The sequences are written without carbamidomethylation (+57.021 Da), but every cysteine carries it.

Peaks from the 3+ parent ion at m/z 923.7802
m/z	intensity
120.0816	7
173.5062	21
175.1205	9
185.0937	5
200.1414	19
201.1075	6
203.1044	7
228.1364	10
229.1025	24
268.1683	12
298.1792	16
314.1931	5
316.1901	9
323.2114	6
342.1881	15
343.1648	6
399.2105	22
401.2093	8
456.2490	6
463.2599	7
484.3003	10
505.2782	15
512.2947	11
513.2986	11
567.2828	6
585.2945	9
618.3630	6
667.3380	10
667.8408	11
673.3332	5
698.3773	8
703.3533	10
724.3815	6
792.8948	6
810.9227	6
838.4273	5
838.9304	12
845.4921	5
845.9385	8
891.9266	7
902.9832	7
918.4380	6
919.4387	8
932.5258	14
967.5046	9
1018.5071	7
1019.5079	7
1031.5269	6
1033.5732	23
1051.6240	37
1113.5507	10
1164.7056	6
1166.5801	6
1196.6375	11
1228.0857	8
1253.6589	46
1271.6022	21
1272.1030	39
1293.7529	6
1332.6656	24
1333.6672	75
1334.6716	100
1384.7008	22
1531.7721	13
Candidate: NLSDDYEELATIPYRPGTPEFGER
Reliability: very likely
PTMs: none; Molecular formula: C122H181N31O43; Monoisotopic mass: 2768.2930 Da; Protein: Glutamine--tRNA ligase (GLN4, P13188); Taxon: Saccharomyces cerevisiae; Peptide ends: one end was not made by the enzyme; Order not fixed by the main ion series: N1-L2, D4-Y6, E7-L9, A10-I12, P13-E23
Assigned peaks:
- 120.08: imm(F)
- 175.12: y1
- 200.14: a2
- 228.14: b2
- 703.35: y12++
- 845.94: y15++
- 1031.53: y18++
- 1228.09: y21++
- 1271.60: y22++
- 1272.10: y22++ 13C

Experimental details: Material from Saccharomyces cerevisiae was analysed. The sample: method: nano C18 LC, Orbitrap Fusion DDA, label-free. Protease for the digest: trypsin. The experiment used HCD for fragmentation.